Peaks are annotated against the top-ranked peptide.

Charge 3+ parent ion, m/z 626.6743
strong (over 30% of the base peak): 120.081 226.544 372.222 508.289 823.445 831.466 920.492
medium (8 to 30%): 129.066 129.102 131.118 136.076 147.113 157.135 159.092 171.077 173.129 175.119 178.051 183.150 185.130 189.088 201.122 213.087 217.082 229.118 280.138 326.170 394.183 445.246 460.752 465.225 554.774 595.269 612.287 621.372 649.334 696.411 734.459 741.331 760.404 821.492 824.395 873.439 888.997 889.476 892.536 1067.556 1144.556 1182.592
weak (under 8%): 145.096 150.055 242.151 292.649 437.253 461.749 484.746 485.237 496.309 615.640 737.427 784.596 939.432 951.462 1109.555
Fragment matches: [(136.076, "imm(Y)"), (175.119, "y1"), (189.088, "a2"), (217.082, "b2"), (437.253, "y3"), (484.746, "b9-H2O++"), (485.237, "b9-NH3++"), (508.289, "y4"), (621.372, "y5"), (734.459, "y6"), (737.427, "y13++"), (821.492, "y7"), (831.466, "y15++"), (888.997, "y16++"), (892.536, "y8"), (1144.556, "b11")]
Proposed peptide: TDSTQRPVTASLIAYVR
Chance of being right: 0.99
Lower-ranked matches: n/a
Formula: C81H136N24O27 | Mass error: +0.2 ppm | Intensity explained: 26% | Bonds covered: 10 of 16 | Source protein: Uncharacterized protein (FOMPIDRAFT_1027415, S8G4S6) | Location: 967-983

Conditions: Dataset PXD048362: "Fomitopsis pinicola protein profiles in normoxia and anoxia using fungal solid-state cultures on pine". Material from Fomitopsis pinicola was analysed. Digestion was done with trypsin. Spectrometer: Orbitrap Exploris 480.